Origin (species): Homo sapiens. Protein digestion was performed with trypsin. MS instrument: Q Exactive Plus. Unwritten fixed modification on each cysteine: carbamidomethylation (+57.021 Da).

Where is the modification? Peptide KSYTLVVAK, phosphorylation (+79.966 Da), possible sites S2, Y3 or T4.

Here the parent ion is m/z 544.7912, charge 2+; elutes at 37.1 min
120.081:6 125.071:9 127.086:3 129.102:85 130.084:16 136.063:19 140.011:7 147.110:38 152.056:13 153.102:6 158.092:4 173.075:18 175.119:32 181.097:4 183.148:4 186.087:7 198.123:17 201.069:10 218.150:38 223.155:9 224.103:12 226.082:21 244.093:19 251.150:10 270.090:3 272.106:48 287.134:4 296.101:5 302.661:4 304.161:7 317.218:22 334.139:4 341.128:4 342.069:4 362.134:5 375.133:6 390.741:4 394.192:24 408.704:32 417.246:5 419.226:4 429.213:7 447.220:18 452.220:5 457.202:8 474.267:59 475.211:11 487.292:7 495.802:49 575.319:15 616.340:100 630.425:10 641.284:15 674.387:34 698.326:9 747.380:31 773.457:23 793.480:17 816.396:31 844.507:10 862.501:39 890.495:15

Site assignment: S2 (KS[Phospho]YTLVVAK). With the modification on S2 there is a fit to b2 at 296.101 and y7 at 793.480; with it on Y3 there is not. ion(s): b2 at 296.101, y6 at 630.425 and y7 at 793.480 | fits: S2 | does not fit: T4.

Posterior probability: 0.99
Annotated peaks: y1-H2O 129.102 | y1-NH3 130.084 | y1 147.110 | b2-H3PO4 198.123 | y2 218.150 | b2 296.101 | y3 317.218 | prec-H3PO4(2+) 495.802 | b5-H3PO4 575.319 | y6 630.425 | b6-H3PO4 674.387 | b7-H3PO4 773.457 | y7 793.480 | y8-H3PO4 862.501